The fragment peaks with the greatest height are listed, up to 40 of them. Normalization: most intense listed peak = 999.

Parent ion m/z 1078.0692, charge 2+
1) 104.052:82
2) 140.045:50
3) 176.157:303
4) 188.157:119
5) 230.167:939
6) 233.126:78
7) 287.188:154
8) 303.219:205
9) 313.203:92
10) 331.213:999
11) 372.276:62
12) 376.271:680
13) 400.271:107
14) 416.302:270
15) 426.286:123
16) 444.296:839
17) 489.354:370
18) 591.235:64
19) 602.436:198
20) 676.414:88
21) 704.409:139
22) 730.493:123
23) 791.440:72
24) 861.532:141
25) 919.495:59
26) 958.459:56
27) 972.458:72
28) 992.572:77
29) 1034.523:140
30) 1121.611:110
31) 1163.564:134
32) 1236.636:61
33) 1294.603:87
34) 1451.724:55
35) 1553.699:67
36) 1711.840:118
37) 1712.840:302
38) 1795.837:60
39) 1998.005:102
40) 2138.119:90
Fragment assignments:
y1 376.271
y2 489.354
y3 602.436
y4 730.493
y5 861.532
y6 992.572
y7 1121.611
y8 1236.636
y10 1451.724
y12 1711.840
b1 331.213
b2 444.296
b4 704.409
b5 791.440
b6 919.495
b7 1034.523
b8 1163.564
b9 1294.603
b11 1553.699
b2-H2O 426.286
a1 303.219
a2 416.302
a4 676.414
PYSQD internal 591.235
M immonium 104.052
cleaved tag 230.167
Matches: {"(tmt)-TLPYSQDEMMQIIK(tmt)": "90%"}
Modifications: a TMT 6/10/11-plex tag on the N-terminus and a TMT 6/10/11-plex tag on K14; Monoisotopic mass: 2154.1470 Da; Precursor mass error: -10.8 ppm; Matched intensity: 79%; Cleavages seen: 12 of 13; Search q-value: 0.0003; Source protein: RuvB-like helicase (NEMVEDRAFT_v1g186514, A7S760); Taxon: Nematostella vectensis; Order not shown by the fragments: P3-Y4

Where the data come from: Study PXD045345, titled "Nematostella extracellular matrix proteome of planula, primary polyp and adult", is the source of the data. Sample source (organism): Nematostella vectensis. Sample details: material: decellularized mesoglea (extracellular matrix). Proteolytic enzyme: trypsin. Analysis was carried out on Q Exactive.